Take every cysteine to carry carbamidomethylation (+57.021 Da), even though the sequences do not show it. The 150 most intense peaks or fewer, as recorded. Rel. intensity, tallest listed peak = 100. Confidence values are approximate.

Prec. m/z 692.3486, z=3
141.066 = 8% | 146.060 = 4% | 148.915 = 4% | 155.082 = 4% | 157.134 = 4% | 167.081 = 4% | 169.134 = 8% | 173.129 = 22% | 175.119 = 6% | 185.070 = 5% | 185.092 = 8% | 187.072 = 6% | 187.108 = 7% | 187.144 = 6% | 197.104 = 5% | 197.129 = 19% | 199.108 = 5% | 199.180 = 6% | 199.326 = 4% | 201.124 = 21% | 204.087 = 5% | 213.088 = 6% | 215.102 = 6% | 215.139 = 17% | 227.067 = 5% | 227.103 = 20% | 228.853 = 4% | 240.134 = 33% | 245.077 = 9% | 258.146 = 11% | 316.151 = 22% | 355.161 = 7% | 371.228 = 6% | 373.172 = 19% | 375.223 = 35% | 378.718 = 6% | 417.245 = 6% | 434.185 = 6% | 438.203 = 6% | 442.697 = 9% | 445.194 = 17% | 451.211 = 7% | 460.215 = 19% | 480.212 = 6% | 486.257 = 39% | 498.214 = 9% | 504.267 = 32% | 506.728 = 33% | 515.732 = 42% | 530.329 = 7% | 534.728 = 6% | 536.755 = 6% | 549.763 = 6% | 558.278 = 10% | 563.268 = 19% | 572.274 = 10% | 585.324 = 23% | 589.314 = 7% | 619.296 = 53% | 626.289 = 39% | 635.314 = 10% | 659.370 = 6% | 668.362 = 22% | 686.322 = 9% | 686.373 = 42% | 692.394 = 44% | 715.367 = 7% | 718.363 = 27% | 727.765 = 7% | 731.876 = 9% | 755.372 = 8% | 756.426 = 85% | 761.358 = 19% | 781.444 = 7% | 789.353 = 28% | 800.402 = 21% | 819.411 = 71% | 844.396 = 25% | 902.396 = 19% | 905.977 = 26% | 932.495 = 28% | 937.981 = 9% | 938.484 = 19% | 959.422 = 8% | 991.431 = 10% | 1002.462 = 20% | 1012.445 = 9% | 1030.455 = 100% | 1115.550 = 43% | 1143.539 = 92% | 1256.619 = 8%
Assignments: y3 = 375.22, y4 = 504.27, y5 = 619.30, y6 = 718.36, y7 = 819.41, y8 = 932.50, b2 = 187.07, b6 = 686.32, b8 = 902.40, b9 = 1030.46, b9++ = 515.73, b10 = 1143.54, b10++ = 572.27, b11 = 1256.62, y4-H2O = 486.26, b8-H2O++ = 442.70, b9-H2O = 1012.45, b9-H2O++ = 506.73, b10-H2O++ = 563.27, a9 = 1002.46, a10 = 1115.55, int TV-CO = 173.13, int VD-CO = 187.11, int IT-CO = 187.14, int IT-H2O = 197.13, int TV = 201.12, int VD = 215.10, int IT = 215.14, int DE-H2O = 227.07, int EK-H2O = 240.13, int DE = 245.08, int EK = 258.15, int TVD = 316.15, int DEK-H2O = 355.16, int EKL = 371.23, int DEK = 373.17, int TVDE = 445.19
ID: ADNQTRDTQLITVDEKLD (confidence 99%)
Chemical formula: C85H143N25O35; Intensity explained: 57%; Bond coverage: 10 of 17; Taxon: Mus musculus; Residues whose order the peaks leave open: A1-D2, N3-R6, D7-T8, K16-D18

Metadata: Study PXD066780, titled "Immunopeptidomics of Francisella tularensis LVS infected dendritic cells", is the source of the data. No digest: the peptides were measured without adding a protease. Measured on Q Exactive.